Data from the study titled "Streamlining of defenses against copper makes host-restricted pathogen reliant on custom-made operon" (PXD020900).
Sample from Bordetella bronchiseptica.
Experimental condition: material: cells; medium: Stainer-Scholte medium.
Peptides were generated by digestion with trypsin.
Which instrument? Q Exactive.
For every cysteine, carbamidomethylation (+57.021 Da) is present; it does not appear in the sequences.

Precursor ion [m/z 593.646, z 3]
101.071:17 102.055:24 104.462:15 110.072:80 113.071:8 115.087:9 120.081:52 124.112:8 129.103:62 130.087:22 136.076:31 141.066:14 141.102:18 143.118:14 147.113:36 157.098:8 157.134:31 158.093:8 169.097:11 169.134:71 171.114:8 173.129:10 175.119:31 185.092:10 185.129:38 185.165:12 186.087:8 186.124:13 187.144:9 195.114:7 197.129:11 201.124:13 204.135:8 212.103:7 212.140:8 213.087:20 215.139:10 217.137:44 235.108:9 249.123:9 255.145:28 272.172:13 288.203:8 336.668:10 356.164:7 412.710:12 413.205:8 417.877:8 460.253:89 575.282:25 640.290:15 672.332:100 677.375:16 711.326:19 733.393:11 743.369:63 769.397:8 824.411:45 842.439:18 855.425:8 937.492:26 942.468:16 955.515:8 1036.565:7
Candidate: LAAQHGVM[Oxidation]LVAPDTSPR (prob. 99%)
Modifications: oxidation on M8; Chemical formula: C76H127N23O24S; Cleavages seen: 10 of 16; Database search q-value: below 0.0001; Source protein: S-formylglutathione hydrolase (fghA, A0ABR4RK75); Species: Bordetella bronchiseptica
Explained peaks: [(175.119, "y1"), (272.172, "y2"), (460.253, "y4"), (575.282, "y5"), (672.332, "y6"), (336.668, "y6^2"), (743.369, "y7"), (842.439, "y8"), (955.515, "y9"), (185.129, "b2"), (677.375, "b7"), (824.411, "b8"), (412.710, "b8^2"), (937.492, "b9"), (1036.565, "b10"), (158.093, "y1-NH3"), (255.145, "y2-NH3"), (413.205, "y8-NH3^2"), (157.134, "a2"), (129.103, "int GV-CO"), (141.102, "int AP-CO"), (143.118, "int VA-CO"), (157.098, "int GV"), (169.097, "int AP"), (171.114, "int VA"), (185.092, "int SP"), (213.087, "int PD"), (101.071, "imm. Q"), (110.072, "imm. H")]